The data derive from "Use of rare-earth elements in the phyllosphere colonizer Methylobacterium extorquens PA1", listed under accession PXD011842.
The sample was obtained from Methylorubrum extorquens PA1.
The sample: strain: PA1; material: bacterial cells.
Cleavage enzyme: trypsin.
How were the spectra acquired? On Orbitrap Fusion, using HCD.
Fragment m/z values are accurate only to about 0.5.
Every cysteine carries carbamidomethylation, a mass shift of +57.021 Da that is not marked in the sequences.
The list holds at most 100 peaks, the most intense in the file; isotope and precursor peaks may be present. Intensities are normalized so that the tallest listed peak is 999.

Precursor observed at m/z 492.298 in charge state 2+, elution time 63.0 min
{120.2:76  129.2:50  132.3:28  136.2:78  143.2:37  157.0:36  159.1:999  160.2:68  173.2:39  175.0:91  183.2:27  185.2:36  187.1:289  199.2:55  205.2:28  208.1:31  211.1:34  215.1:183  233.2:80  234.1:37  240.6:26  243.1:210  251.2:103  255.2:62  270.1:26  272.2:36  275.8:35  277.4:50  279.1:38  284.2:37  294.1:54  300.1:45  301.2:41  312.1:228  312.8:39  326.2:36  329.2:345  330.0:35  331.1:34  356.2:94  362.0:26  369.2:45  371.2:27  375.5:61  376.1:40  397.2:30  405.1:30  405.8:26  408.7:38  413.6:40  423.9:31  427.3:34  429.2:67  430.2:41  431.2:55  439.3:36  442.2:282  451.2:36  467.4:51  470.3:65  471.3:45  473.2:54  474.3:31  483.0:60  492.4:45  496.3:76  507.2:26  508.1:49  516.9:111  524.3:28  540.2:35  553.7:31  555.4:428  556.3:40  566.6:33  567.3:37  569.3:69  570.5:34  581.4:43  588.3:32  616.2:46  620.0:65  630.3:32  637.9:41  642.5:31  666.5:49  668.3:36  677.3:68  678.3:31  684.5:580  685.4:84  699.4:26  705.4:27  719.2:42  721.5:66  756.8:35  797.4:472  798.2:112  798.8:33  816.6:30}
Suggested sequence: SVIELLGPR
Confidence in the match: near certain, 99%
Formula: C44H78N12O13 | Calculated monoisotopic mass: 982.5811 Da | Matched intensity: 49% | Bonds covered: 6 of 8 | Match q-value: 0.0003 | Measured neutral mass: 982.581 Da
Labelled peaks: 159.1 a2, 175.0 y1, 187.1 b2, 300.1 b3, 312.1 y3-NH3, 329.2 y3, 429.2 b4, 442.2 y4, 524.3 b5-H2O, 555.4 y5, 556.3 y5 M+1, 684.5 y6, 685.4 y6 M+1, 797.4 y7